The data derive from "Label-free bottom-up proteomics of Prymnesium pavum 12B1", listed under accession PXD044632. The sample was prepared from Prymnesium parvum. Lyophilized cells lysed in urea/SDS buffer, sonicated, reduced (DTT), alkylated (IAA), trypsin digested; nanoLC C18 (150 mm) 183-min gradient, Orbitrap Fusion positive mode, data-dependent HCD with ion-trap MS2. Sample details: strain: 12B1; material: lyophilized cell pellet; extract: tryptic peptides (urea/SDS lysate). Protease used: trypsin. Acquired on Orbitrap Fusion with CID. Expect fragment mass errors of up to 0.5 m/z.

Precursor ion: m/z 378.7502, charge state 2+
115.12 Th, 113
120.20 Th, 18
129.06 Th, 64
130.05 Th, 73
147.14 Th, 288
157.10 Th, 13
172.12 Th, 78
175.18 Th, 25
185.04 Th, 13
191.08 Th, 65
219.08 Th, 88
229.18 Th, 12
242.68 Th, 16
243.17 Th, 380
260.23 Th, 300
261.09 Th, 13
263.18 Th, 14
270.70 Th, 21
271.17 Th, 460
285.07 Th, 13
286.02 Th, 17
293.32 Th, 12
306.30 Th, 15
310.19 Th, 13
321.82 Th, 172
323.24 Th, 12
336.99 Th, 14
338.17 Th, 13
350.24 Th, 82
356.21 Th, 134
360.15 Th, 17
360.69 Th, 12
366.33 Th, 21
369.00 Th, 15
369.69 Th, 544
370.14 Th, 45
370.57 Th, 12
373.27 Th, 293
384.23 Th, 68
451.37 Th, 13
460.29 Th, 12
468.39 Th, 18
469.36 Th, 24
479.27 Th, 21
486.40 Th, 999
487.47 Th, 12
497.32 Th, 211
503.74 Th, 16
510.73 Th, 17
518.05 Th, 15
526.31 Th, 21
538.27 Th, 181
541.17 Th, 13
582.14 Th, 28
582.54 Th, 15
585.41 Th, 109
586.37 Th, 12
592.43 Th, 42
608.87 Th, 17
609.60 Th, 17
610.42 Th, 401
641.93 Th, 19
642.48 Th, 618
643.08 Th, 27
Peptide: GGGVLLLK
ID confidence: high, 99%
Alternative assignments: nothing close
Modifications: none
Chemical formula: C35H65N9O9
Monoisotopic mass: 755.4905 Da
Precursor mass error: -6.2 ppm
Protein match: K Homology domain-containing protein (AB1Y20_003563, A0AB34J7B5)
Order taken from the database: none
Fragment matches:
115.12 Th, 113 <b2>
120.20 Th, 18 <unassigned>
129.06 Th, 64 <y1-H2O>
130.05 Th, 73 <y1-NH3>
147.14 Th, 288 <y1>
157.10 Th, 13 <unassigned>
172.12 Th, 78 <b3>
175.18 Th, 25 <unassigned>
185.04 Th, 13 <unassigned>
191.08 Th, 65 <unassigned>
219.08 Th, 88 <unassigned>
229.18 Th, 12 <unassigned>
242.68 Th, 16 <unassigned>
243.17 Th, 380 <unassigned>
260.23 Th, 300 <y2>
261.09 Th, 13 <unassigned>
263.18 Th, 14 <unassigned>
270.70 Th, 21 <unassigned>
271.17 Th, 460 <b4>
285.07 Th, 13 <unassigned>
286.02 Th, 17 <unassigned>
293.32 Th, 12 <unassigned>
306.30 Th, 15 <unassigned>
310.19 Th, 13 <unassigned>
321.82 Th, 172 <y6^2>
323.24 Th, 12 <unassigned>
336.99 Th, 14 <unassigned>
338.17 Th, 13 <unassigned>
350.24 Th, 82 <y7^2>
356.21 Th, 134 <a5 or y3-NH3>
360.15 Th, 17 <unassigned>
360.69 Th, 12 <unassigned>
366.33 Th, 21 <b5-H2O>
369.00 Th, 15 <unassigned>
369.69 Th, 544 <prec-H2O^2>
370.14 Th, 45 <unassigned>
370.57 Th, 12 <unassigned>
373.27 Th, 293 <y3>
384.23 Th, 68 <b5>
451.37 Th, 13 <unassigned>
460.29 Th, 12 <unassigned>
468.39 Th, 18 <unassigned>
469.36 Th, 24 <unassigned>
479.27 Th, 21 <b6-H2O>
486.40 Th, 999 <y4>
487.47 Th, 12 <y4 isotope>
497.32 Th, 211 <b6>
503.74 Th, 16 <unassigned>
510.73 Th, 17 <unassigned>
518.05 Th, 15 <unassigned>
526.31 Th, 21 <unassigned>
538.27 Th, 181 <unassigned>
541.17 Th, 13 <unassigned>
582.14 Th, 28 <unassigned>
582.54 Th, 15 <unassigned>
585.41 Th, 109 <y5>
586.37 Th, 12 <y5 isotope>
592.43 Th, 42 <b7-H2O>
608.87 Th, 17 <unassigned>
609.60 Th, 17 <unassigned>
610.42 Th, 401 <b7>
641.93 Th, 19 <unassigned>
642.48 Th, 618 <y6>
643.08 Th, 27 <unassigned>